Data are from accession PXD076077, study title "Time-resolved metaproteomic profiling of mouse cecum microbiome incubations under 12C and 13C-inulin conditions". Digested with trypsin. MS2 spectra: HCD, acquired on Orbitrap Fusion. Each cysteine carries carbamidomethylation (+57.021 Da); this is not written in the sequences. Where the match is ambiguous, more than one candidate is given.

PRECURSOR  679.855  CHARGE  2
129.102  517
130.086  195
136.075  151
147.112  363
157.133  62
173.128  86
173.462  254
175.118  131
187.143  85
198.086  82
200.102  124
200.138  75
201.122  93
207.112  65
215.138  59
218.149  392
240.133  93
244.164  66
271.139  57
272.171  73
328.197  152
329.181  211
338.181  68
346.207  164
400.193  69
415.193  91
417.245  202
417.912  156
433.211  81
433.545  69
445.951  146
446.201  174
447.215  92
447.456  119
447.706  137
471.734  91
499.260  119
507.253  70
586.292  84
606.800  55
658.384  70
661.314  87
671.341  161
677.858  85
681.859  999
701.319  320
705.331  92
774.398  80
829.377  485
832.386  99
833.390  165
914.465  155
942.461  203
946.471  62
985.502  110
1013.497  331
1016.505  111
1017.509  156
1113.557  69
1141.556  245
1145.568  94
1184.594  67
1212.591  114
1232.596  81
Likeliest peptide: RNEVSDQIAQAK
Conf.: confident
Next best: none in contention
PTMs: none
Calculated monoisotopic mass: 1357.6950 Da
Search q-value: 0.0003
Interpreted peaks: 129.10 (y(1)-H2O), 130.09 (y(1)-NH3), 147.11 (y(1)), 200.10 (int. AQ), 200.14 (y(2)-H2O), 201.12 (y(2)-NH3), 218.15 (y(2)), 271.14 (int. AQA), 328.20 (y(3)-H2O), 329.18 (y(3)-NH3), 346.21 (y(3)), 400.19 (b(3)), 415.19 (b(7)++), 417.25 (y(4)), 471.73 (b(8)++), 499.26 (b(4)), 507.25 (b(9)++), 586.29 (b(5)), 606.80 (b(11)++), 658.38 (y(6)), 671.34 (precursor-NH3++), 701.32 (b(6)), 829.38 (b(7)), 914.47 (a(8)), 942.46 (b(8)), 985.50 (a(9)), 1013.50 (b(9)), 1113.56 (a(10)), 1141.56 (b(10)), 1184.59 (y(11)-H2O), 1212.59 (b(11))